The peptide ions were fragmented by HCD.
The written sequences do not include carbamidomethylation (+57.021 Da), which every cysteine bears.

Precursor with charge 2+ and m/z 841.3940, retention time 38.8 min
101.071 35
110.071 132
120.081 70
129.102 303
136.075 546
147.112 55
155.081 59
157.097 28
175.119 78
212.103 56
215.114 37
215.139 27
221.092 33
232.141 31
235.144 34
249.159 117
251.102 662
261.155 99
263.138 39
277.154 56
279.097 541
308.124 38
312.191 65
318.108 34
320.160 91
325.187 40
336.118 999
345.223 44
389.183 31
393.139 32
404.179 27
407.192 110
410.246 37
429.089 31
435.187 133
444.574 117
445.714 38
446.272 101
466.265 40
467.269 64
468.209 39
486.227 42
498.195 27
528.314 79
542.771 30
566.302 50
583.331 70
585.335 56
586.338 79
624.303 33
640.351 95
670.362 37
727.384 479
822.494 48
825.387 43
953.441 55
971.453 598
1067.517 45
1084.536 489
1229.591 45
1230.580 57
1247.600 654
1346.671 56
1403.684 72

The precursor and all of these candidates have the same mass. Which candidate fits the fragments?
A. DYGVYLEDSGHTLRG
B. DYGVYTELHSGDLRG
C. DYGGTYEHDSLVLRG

A, that is, DYGVYLEDSGHTLRG. b and y ions matched: 17 for A, 11 for B and 7 for C.

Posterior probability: 0.99
Marked peaks: 336.118 is b3, 251.102 is a2, 1247.600 is y11, 971.453 is y9, 136.075 is immonium Y, 279.097 is b2, 1084.536 is y10, 727.384 is y7, 129.102 is int GV-CO, 435.187 is b4, 110.071 is immonium H, 249.159 is int YL-CO, 407.192 is a4, 446.272 is y4, 640.351 is y6, 320.160 is int YGV, 1403.684 is y13, 583.331 is y5, 1230.580 is y11-NH3, 1346.671 is y12, 277.154 is int YL, 953.441 is y9-H2O, 566.302 is y5-NH3, 1229.591 is y11-H2O, 1067.517 is y10-NH3, 345.223 is y3, 825.387 is y8-NH3, 486.227 is y9++, 263.138 is int VY, 308.124 is a3, 215.114 is y2-NH3, 235.144 is int VY-CO, 318.108 is b3-H2O, 624.303 is y11++, 221.092 is int YG, 232.141 is y2, 542.771 is y10++, 157.097 is int GV, 215.139 is int TL